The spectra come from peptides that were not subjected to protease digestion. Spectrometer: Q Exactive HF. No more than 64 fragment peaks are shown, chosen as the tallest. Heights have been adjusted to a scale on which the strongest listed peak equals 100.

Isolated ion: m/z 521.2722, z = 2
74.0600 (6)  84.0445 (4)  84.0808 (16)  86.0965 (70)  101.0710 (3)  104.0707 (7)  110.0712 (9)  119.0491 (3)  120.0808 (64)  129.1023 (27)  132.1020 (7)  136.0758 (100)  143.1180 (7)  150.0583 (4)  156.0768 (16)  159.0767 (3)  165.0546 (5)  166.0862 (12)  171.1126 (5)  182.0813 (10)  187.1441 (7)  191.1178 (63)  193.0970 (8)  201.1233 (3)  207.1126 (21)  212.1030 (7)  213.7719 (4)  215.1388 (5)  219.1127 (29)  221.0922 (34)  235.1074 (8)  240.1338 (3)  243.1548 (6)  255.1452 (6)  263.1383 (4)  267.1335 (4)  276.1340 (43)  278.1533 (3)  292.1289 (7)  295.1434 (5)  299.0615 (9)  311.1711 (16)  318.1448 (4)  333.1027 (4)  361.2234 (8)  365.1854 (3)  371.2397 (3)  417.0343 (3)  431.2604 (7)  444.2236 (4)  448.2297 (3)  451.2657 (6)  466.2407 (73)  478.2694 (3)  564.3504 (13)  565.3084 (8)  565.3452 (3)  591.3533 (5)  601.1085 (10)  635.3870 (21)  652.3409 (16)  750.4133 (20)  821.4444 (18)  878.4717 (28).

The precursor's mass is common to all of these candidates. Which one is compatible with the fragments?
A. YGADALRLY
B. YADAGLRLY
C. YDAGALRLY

YGADALRLY, choice A. Match counts for b and y ions: 9 for A, 5 for B and 5 for C.

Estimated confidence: 99%
Fragment annotation: 136.0758 = immonium Y; 86.0965 = immonium L/I; 221.0922 = b2; 878.4717 = y8; 635.3870 = y5; 750.4133 = y6; 821.4444 = y7; 564.3504 = y4; 182.0813 = y1; 193.0970 = a2; 292.1289 = b3; 451.2657 = y3; 365.1854 = b7-H2O^2+